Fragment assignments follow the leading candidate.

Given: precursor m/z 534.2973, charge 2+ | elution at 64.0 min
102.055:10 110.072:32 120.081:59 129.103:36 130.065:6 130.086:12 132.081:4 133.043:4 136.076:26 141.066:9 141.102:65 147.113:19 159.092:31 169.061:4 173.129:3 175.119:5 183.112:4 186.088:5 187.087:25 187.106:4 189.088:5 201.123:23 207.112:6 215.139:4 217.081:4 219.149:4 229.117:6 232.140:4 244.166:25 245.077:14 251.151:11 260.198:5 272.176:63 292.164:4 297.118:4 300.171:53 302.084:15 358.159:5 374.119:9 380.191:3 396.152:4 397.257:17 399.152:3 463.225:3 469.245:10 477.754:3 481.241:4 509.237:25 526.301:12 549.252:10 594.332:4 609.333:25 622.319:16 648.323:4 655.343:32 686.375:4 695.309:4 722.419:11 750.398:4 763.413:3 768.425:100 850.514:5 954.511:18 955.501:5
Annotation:
102.055  immonium E
110.072  immonium H
129.103  y1-H2O+
130.086  y1-NH3+
147.113  y1+
159.092  immonium W
251.151  int(HI)
260.198  y2+
272.176  a2+
300.171  b2+
380.191  int(EHI)
396.152  int(EEH)
397.257  y3+
469.245  y7-NH3++
477.754  y7++
509.237  int(IEEH)
526.301  y4+
655.343  y5+
768.425  y6+
954.511  y7+
Suggested sequence: LWIEEHIK (confident)
Modifications: none | Chemical formula: C51H78N12O13 | Calculated monoisotopic mass: 1066.5811 Da | Precursor error: -1.0 ppm | Explained intensity: 52% | Bond coverage: 7 of 7 | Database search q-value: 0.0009 | Observed mass: 1066.580 Da

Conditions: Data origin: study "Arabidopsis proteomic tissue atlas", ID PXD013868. Species of origin: Arabidopsis thaliana. Conditions of this sample: strain: Columbia-0; genotype: wild type. Protein digestion was performed with trypsin. Fragmentation by HCD; spectra measured on Q Exactive HF.